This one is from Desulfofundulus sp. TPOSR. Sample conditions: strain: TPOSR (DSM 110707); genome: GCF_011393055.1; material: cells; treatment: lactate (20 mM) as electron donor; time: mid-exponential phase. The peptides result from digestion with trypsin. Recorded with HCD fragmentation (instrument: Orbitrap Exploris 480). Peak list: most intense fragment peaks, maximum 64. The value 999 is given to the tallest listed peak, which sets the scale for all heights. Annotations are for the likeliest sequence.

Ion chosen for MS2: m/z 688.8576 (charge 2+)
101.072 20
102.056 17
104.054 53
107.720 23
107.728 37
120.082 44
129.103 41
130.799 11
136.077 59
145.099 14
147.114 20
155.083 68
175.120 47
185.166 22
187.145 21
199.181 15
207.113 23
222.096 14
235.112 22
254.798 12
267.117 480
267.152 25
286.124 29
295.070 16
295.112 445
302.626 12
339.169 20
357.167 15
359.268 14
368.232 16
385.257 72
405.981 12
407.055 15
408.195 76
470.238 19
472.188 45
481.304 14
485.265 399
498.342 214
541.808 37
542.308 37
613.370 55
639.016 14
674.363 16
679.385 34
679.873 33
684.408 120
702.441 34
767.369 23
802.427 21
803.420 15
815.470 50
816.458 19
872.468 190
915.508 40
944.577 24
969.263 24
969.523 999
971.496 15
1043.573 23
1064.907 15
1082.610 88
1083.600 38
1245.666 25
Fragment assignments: 175.12 (y1 +R); 385.26 (y3 +PL); 498.34 (y4 +L); 613.37 (y5 +D); 684.41 (y6 +A); 872.47 (y8 +GM); 969.52 (y9 +P); 485.27 (y9^2); 1082.61 (y10 +L); 541.81 (y10^2); 1245.67 (y11 +Y); 295.11 (b2 +MY); 408.20 (b3 +L); 368.23 (y3-NH3); 267.12 (a2); 155.08 (int(PG)); 286.12 (int(PGM)); 472.19 (int(PGMAD)); 104.05 (imm. M); 136.08 (imm. Y); 542.31 (y10^2+i)
Assignment: MYLPGMADLPLR (confidence 99%)
Mods: none
Molecular formula: C62H101N15O16S2
Monoisotopic mass: 1375.6992 Da
Precursor mass error: +1.0 ppm
Explained intensity: 79%
Backbone bonds with an ion: 9 of 11
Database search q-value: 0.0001
Measured neutral mass: 1375.701 Da
Order not shown by the fragments: G5-M6, P10-L11